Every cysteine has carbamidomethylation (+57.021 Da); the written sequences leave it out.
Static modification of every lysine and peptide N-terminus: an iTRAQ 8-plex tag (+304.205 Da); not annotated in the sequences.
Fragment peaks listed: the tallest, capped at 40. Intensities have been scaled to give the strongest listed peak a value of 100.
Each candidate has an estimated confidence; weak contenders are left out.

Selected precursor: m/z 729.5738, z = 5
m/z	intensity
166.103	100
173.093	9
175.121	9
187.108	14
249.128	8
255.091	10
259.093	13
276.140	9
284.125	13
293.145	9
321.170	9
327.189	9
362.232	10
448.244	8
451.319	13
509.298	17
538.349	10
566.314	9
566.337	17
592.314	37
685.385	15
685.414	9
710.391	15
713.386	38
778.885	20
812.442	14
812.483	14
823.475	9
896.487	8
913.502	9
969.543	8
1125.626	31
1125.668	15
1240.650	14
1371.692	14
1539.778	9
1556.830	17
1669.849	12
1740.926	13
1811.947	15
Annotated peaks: {"y1 +R": 175.121, "y8": 969.543, "y10 +GV": 1125.626, "y11 +N[Deamidated]": 1240.650, "y12 +M": 1371.692, "y14++ +NA": 778.885, "y15 +L": 1669.849, "y16 +A": 1740.926, "y17 +A": 1811.947, "y28++": 1539.778, "b1 +G": 362.232, "b2 +F": 509.298, "b3 +G": 566.314, "b4 +F": 713.386, "b5 +V": 812.442, "b6 +T": 913.502, "y6-NH3": 710.391, "y7-NH3": 823.475}
Proposed sequence: GFGFVTFQTAEDVEAALNAMN[Deamidated]GVEIEGRPLR (prob. 0.90)
Share of listed intensity explained: 42% | Observed mass: 3642.833 Da | Stretches of unproven order: F7-E14, N18-A19, G22-V23, E24-L30

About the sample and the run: Source organism: Arachis hypogaea. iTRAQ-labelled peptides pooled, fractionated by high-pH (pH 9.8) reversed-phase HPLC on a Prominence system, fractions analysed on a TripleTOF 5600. The sample: run type: fraction series; material: shell; extract: high-pH reversed-phase peptide fraction; itraq channels: mixed treatment conditions. Protein digestion was performed with trypsin. The measurements were made on TripleTOF 5600.